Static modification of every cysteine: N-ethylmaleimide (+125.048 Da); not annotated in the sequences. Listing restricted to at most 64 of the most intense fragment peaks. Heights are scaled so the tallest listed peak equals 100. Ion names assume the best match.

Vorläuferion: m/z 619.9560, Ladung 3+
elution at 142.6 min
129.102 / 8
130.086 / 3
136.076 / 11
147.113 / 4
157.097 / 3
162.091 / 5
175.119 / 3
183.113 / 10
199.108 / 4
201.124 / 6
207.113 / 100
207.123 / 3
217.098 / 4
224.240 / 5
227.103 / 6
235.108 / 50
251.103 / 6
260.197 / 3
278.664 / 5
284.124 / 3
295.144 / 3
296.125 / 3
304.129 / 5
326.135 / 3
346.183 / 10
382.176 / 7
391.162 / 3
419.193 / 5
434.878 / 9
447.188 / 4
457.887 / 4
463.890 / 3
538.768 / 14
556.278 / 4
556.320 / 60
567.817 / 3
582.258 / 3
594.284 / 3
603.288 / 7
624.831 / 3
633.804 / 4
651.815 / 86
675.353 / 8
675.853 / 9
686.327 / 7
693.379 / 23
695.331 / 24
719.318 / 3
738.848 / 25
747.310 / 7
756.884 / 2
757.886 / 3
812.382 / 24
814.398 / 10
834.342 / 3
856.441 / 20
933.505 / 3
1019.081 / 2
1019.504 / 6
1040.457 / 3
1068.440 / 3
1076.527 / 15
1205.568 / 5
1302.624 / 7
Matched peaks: y1+ = 175.119, y4+ = 346.183, y6+ = 556.320, y6++ = 278.664, y7+ = 693.379, y8+ = 856.441, y9+ = 1019.504, y10+ = 1076.527, y10++ = 538.768, y11+ = 1205.568, y11++ = 603.288, y12+ = 1302.624, y12++ = 651.815, y13++ = 695.331, y14++ = 738.848, y15++ = 812.382, b2+ = 235.108, b3+ = 382.176, y11-H2O++ = 594.284, y13-H2O++ = 686.327, b2-H2O+ = 217.098, a2+ = 207.113, internal PE-CO = 199.108, internal PE = 227.103, internal PEG = 284.124, internal FF = 295.144, internal FSSP = 419.193, internal PEGY = 447.188, internal PEGYYH = 747.310, immonium Y = 136.076
Match: SFFSSPEGYYHPLGGGR [99%]
PTMs: none | Calculated monoisotopic mass: 1856.8482 Da | Matched intensity: 78% | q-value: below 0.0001 | Source protein: Protein argonaute-1 (AGO1, Q32KD4) | Measured neutral mass: 1856.846 Da

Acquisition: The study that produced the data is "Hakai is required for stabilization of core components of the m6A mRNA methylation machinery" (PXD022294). The specimen is from Drosophila melanogaster. Sample conditions: strain: S2R+; material: cells; genotype: control knockdown (lacZ dsRNA). The sample was digested using trypsin. MS/MS on Q Exactive Plus, fragmentation by HCD.